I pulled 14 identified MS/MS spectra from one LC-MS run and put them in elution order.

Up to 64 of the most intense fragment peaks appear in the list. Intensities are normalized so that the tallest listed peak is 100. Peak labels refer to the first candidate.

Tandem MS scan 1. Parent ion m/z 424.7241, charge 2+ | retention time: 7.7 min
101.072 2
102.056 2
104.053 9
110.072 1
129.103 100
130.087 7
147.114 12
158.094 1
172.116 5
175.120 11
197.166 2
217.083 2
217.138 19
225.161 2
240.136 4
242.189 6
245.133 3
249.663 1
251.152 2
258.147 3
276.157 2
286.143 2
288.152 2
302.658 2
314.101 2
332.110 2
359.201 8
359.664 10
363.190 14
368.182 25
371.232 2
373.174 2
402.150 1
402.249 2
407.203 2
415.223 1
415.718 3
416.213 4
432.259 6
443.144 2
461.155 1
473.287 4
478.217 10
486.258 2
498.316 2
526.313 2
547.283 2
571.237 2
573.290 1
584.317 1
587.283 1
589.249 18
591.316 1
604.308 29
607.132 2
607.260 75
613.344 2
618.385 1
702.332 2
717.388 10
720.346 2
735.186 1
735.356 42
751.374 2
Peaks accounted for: y1 147.114, y2 276.157, y3 363.190, y4 478.217, y5 607.260, y6 735.356, y6++ 368.182, b2 242.189, b3 371.232, b4 486.258, b5 573.290, b6 702.332, y1-H2O 129.103, y1-NH3 130.087, y2-H2O 258.147, y5-H2O 589.249, b2-NH3 225.161, p-H2O++ 415.718, p-NH3++ 416.213, internal-SE 217.083, internal-EDS-H2O 314.101, internal-EDS 332.110, internal-KED 373.174, internal-EDSE 461.155, E immonium 102.056
Candidate: LKEDSEK (99%)
Calculated mass: 847.4287 Da
Precursor mass error: +5.8 ppm
Specificity: one end was not made by the enzyme

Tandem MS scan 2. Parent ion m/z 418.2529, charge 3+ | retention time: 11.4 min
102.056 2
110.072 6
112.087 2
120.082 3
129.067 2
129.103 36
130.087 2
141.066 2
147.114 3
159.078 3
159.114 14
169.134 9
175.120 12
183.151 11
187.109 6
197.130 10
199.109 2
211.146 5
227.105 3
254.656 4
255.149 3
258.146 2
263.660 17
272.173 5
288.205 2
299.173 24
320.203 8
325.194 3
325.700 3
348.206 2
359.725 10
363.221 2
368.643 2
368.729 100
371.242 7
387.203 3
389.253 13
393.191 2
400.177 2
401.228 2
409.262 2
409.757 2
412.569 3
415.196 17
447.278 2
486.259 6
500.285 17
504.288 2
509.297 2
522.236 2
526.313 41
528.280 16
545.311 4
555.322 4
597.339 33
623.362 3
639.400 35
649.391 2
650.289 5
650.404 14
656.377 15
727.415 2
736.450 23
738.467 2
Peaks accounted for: y1 175.120, y2 288.205, y3 389.253, y4 526.313, y4++ 263.660, y5 639.400, y5++ 320.203, y6 738.467, b2 159.078, y3-H2O 371.242, y4-H2O++ 254.656, y4-NH3++ 255.149, b2-H2O 141.066, H immonium 110.072, R-NH3 immonium 112.087
Candidate: TGARAGVLHTLR selected as M+1 (99%)
Calculated mass: 1250.7208 Da

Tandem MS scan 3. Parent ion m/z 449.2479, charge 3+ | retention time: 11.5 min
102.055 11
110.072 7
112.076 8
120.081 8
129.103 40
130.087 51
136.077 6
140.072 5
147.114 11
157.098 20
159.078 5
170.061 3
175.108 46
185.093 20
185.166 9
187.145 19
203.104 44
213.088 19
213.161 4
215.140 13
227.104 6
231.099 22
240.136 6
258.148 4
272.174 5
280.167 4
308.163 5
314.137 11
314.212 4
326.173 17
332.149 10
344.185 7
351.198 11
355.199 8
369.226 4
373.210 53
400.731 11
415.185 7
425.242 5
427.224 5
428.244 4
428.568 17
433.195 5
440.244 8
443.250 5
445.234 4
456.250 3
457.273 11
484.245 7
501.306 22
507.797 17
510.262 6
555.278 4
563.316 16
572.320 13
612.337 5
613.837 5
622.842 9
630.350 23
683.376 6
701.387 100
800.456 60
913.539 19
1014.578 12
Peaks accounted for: y1 147.114, y3 373.210, y4 501.306, y5 630.350, y6 701.387, y6++ 351.198, y7 800.456, y7++ 400.731, y8 913.539, y8++ 457.273, y9++ 507.797, y10++ 572.320, y11++ 622.842, b2 203.104, b3 332.149, b4 433.195, y1-H2O 129.103, y1-NH3 130.087, y2-H2O 258.148, y3-H2O 355.199, y5-H2O 612.337, y6-H2O 683.376, y10-H2O++ 563.316, y11-H2O++ 613.837, b2-H2O 185.093, b3-H2O 314.137, b4-H2O 415.185, a2 175.108, internal-LV-CO 185.166, internal-TL-CO 187.145, internal-TE-H2O 213.088, internal-LV 213.161, internal-TL 215.140, internal-PE 227.104, internal-TE 231.099, internal-TLV 314.212, internal-ETL-H2O 326.173, internal-ETL 344.185, internal-ETLV 443.250, internal-TETL 445.234, internal-EKPE 484.245, E immonium 102.055
Candidate: TTETLVAEKPEK (99%)
Calculated mass: 1344.7137 Da
Precursor mass error: +6.1 ppm
Specificity: one end was not made by the enzyme

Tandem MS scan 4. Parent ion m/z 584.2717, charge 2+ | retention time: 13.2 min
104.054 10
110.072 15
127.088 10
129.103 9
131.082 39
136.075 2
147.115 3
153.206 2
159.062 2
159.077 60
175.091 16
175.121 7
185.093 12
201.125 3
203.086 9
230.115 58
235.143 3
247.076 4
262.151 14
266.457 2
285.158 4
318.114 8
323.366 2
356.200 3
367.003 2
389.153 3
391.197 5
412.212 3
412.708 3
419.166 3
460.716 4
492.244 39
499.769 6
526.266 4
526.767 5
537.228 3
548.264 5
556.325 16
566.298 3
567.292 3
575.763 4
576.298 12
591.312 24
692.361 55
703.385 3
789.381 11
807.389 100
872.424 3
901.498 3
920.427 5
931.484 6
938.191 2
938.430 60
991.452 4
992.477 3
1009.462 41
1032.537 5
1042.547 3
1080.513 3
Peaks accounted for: y1 175.121, y2 262.151, y3 391.197, y4 492.244, y5 591.312, y6 692.361, y7 807.389, y8 938.430, y9 1009.462, y10 1080.513, b2 159.077, b3 230.115, y7-H2O 789.381, y8-H2O 920.427, y8-H2O++ 460.716, y9-H2O 991.452, a2 131.082, p-NH3++ 575.763, internal-AM-CO 175.091, internal-TV 201.125, internal-AM 203.086, internal-MD 247.076, internal-AMD 318.114, internal-AAMD 389.153, M immonium 104.054
Candidate: SAAMDTVTESR (99%)
Calculated mass: 1166.5238 Da
Precursor mass error: +4.4 ppm
Specificity: one end was not made by the enzyme

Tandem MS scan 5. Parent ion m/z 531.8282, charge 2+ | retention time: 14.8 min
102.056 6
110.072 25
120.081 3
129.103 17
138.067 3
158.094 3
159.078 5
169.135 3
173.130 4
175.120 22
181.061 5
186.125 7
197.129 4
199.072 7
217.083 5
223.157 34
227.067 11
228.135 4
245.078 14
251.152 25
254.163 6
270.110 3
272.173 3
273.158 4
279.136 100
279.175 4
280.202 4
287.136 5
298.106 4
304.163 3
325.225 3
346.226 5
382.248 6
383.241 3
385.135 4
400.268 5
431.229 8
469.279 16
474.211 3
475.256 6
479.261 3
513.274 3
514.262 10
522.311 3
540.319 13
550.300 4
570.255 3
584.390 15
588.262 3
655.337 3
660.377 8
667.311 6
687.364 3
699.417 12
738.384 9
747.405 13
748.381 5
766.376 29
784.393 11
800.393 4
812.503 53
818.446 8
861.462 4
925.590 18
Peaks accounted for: y1 175.120, y3 400.268, y5 584.390, y6 699.417, y7 812.503, y8 925.590, b2 251.152, b4 479.261, b5 550.300, y1-NH3 158.094, y3-NH3 383.241, b3-H2O 346.226, a2 223.157, H immonium 110.072
Candidate: HILDAIPKR (99%)
Calculated mass: 1061.6346 Da
Precursor mass error: +6.8 ppm
Specificity: one end was not made by the enzyme

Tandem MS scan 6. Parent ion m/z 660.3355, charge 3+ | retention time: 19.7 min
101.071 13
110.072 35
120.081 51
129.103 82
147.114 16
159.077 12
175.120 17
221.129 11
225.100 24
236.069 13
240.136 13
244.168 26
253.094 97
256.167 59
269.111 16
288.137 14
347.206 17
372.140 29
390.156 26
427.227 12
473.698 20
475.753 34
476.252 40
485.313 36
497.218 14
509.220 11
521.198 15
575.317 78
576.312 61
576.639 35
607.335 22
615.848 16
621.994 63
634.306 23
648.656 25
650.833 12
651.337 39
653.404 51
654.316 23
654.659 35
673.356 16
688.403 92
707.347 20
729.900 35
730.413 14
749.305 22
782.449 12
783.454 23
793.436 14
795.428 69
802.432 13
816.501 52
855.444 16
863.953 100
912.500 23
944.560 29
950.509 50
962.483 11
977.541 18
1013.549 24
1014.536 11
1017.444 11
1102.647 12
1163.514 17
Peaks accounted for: y1 175.120, y3 347.206, y4 476.252, y5 575.317, y6 688.403, y7 816.501, y8 944.560, y10 1102.647, y11++ 615.848, y12++ 673.356, y13++ 729.900, y14++ 795.428, y15++ 863.953, y16+++ 621.994, b2 253.094, b3 390.156, b4 521.198, b6 749.305, b10 1163.514, y11-NH3++ 607.335, y15-NH3++ 855.444, b3-H2O 372.140, b8-H2O++ 473.698, b9-H2O 1017.444, b9-H2O++ 509.220, a2 225.100, p-NH3+++ 654.659, internal-SA 159.077, internal-HMLD 497.218, Q immonium 101.071, H immonium 110.072
Candidate: DHHMLDQSAQKIVETAR (99%)
Calculated mass: 1977.9691 Da
Precursor mass error: +7.9 ppm
Specificity: one end was not made by the enzyme

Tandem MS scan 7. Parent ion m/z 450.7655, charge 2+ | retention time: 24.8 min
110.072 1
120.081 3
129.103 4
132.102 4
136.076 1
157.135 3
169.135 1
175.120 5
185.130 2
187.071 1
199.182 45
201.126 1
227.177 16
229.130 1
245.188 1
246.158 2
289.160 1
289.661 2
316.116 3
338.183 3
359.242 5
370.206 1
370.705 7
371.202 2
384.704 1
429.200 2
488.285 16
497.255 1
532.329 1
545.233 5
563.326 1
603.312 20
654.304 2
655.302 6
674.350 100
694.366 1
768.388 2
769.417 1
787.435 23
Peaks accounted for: y1 175.120, y2 246.158, y3 359.242, y4 488.285, y5 603.312, y6 674.350, y7 787.435, b2 227.177, y2-NH3 229.130, y7-H2O 769.417, a2 199.182, internal-LA-CO 157.135, internal-LA 185.130, internal-AD 187.071, internal-ADE 316.116, internal-LADE 429.200
Candidate: LLADEIAR (99%)
Calculated mass: 899.5076 Da
Precursor mass error: +9.8 ppm
Specificity: one end was not made by the enzyme

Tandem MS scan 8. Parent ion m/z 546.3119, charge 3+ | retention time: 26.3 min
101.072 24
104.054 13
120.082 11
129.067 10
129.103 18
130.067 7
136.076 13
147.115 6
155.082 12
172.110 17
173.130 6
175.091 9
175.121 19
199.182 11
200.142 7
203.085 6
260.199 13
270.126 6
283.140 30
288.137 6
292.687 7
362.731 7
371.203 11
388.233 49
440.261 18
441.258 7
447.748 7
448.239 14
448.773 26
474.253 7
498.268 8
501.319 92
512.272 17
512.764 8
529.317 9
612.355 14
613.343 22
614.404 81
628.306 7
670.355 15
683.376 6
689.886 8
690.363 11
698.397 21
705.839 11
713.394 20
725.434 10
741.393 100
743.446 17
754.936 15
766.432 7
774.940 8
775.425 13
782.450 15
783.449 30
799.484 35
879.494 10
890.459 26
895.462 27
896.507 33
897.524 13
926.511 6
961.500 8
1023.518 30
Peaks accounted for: y1 175.121, y3 388.233, y4 501.319, y5 614.404, y7 799.484, y8++ 448.773, y12++ 698.397, y13++ 754.936, y14++ 783.449, b2 129.067, b6 612.355, b7 741.393, b7++ 371.203, b9 895.462, b9++ 448.239, b10++ 512.272, y6-NH3 725.434, y8-NH3++ 440.261, y12-NH3++ 689.886, y14-NH3++ 774.940, a2 101.072, internal-PG 155.082, internal-PGQ 283.140
Candidate: AGLDRVEPGQLINVR (99%)
Calculated mass: 1635.9057 Da
Precursor mass error: +5.0 ppm
Specificity: one end was not made by the enzyme

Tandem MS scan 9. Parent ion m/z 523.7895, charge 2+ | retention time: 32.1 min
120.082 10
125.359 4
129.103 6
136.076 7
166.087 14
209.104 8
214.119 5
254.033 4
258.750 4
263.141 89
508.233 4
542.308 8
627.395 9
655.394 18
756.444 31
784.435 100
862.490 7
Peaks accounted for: y1 166.087, y2 263.141, b6 542.308, b7 655.394, b8 784.435, a7 627.395, a8 756.444, F immonium 120.082
Candidate: RGAGLSLEPF (85%)
Calculated mass: 1045.5556 Da
Precursor mass error: +8.4 ppm
Specificity: one end was not made by the enzyme

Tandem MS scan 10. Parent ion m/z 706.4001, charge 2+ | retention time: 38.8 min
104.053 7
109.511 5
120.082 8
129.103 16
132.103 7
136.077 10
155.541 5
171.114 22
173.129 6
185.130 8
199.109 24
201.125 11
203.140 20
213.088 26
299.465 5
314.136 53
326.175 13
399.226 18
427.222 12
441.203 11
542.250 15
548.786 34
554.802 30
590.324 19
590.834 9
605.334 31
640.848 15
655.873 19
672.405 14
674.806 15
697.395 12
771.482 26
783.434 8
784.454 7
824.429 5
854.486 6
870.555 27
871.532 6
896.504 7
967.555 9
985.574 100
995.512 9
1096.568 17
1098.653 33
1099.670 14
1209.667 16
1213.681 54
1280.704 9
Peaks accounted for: y1 132.103, y2 203.140, y6 672.405, y7 771.482, y8 870.555, y9 985.574, y10 1098.653, y11 1213.681, y12++ 655.873, b2 199.109, b3 314.136, b4 427.222, b5 542.250, b8 896.504, b10 1096.568, b10++ 548.786, b11 1209.667, b11++ 605.334, b12 1280.704, b12++ 640.848, y2-H2O 185.130, y9-H2O 967.555, a2 171.114, a4 399.226, p-H2O++ 697.395, internal-PD 213.088, internal-PDI 326.175, internal-PDID 441.203
Candidate: TPDIDVVRAELAL (99%)
Calculated mass: 1410.7718 Da
Precursor mass error: +9.8 ppm
Specificity: one end was not made by the enzyme

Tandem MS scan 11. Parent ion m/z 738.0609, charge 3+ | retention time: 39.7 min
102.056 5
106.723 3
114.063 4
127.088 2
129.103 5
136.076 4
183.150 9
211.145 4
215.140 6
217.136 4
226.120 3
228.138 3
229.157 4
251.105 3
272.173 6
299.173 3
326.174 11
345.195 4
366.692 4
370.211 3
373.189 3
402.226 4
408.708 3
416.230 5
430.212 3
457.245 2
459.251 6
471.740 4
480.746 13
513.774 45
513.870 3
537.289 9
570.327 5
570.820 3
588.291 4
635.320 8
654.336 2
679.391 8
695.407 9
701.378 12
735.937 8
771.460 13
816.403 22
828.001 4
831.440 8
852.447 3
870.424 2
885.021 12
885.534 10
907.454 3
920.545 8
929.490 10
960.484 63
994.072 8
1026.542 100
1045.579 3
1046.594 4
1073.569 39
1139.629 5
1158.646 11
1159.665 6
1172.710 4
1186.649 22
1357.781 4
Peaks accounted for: y3 459.251, y4 588.291, y5 701.378, y6 816.403, y6++ 408.708, y7 929.490, y8 1026.542, y8++ 513.774, y9 1139.629, b5 635.320, b6++ 366.692, b7 831.440, b8 960.484, b8++ 480.746, b9 1073.569, b9++ 537.289, b10 1186.649, b8-H2O++ 471.740, a2 251.105, a9 1045.579, internal-LP-CO 183.150, internal-LP 211.145, internal-PVE 326.174, E immonium 102.056, Y immonium 136.076
Candidate: DYTRVPVEILPIDLEHFR (90%)
Calculated mass: 2211.1688 Da
Precursor mass error: -3.6 ppm
Specificity: one end was not made by the enzyme

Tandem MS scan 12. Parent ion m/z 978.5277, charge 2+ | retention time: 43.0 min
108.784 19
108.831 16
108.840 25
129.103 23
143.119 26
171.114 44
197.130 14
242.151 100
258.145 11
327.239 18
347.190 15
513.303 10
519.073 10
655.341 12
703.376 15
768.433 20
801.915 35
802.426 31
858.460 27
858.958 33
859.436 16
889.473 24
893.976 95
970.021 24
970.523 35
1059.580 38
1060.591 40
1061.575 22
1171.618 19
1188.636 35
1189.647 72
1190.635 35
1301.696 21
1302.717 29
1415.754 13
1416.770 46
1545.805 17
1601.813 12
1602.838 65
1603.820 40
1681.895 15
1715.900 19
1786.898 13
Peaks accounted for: y3 347.190, y6 703.376, y7 802.426, y8 889.473, y10 1059.580, y11 1188.636, y12 1301.696, y13 1415.754, y15 1601.813, b2 171.114, b3 242.151, b7 655.341, b8 768.433, y1-H2O 129.103, y2-H2O 258.145, y11-NH3 1171.618, a2 143.119, p-NH3++ 970.021, p-NH3++ isotope 970.523, y10 isotope 1060.591
Candidate: AVALGENIEGLSVREAAEK (99%)
Calculated mass: 1955.0324 Da
Precursor mass error: +4.3 ppm
Specificity: one end was not made by the enzyme

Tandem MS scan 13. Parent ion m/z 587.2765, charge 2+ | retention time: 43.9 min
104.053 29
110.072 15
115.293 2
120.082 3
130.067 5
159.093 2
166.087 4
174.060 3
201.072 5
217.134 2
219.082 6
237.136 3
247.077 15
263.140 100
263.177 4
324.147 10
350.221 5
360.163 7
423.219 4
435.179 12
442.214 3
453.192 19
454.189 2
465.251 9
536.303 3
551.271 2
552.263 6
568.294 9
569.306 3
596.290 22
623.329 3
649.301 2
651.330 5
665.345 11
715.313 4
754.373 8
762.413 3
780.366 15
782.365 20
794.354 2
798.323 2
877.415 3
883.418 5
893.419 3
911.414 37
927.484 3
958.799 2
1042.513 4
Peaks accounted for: y1 166.087, y2 263.140, y5 715.313, y7 927.484, y8 1042.513, b2 247.077, b3 360.163, b5 596.290, b6 782.365, b7 911.414, b7-H2O 893.419, a2 219.082, a5 568.294, a6 754.373, a7 883.418, internal-VH 237.136, internal-HW 324.147, internal-LVH 350.221, internal-VHW 423.219, internal-HWE-H2O 435.179, internal-HWE 453.192, internal-DLVH 465.251, internal-LVHW 536.303, internal-VHWE 552.263, M immonium 104.053, H immonium 110.072, F immonium 120.082, W immonium 159.093
Candidate: MDLVHWEPF (99%)
Calculated mass: 1172.5325 Da
Precursor mass error: +5.1 ppm
Specificity: one end was not made by the enzyme

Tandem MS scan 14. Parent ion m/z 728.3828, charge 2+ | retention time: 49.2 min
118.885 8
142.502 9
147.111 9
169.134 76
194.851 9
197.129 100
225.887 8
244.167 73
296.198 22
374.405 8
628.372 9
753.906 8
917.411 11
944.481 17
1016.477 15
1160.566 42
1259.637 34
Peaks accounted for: y1 147.111, y2 244.167, y6 628.372, y9 944.481, y11 1160.566, y12 1259.637, b2 197.129, b3 296.198, a2 169.134
Candidate: PVVSEANMGVLDPK (90%)
Calculated mass: 1454.7439 Da
Precursor mass error: +4.9 ppm
Specificity: one end was not made by the enzyme

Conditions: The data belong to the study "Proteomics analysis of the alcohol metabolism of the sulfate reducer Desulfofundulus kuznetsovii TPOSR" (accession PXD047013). The sample derives from Desulfofundulus sp. TPOSR. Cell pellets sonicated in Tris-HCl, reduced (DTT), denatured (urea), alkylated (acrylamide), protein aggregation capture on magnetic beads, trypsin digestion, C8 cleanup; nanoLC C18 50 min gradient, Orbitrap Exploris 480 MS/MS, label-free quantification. Conditions of this sample: strain: TPOSR (DSM 110707); genome: GCF_011393055.1; material: cells; treatment: methanol (20 mM) as electron donor; time: mid-exponential phase. Digest: trypsin. Instrument: Orbitrap Exploris 480, HCD.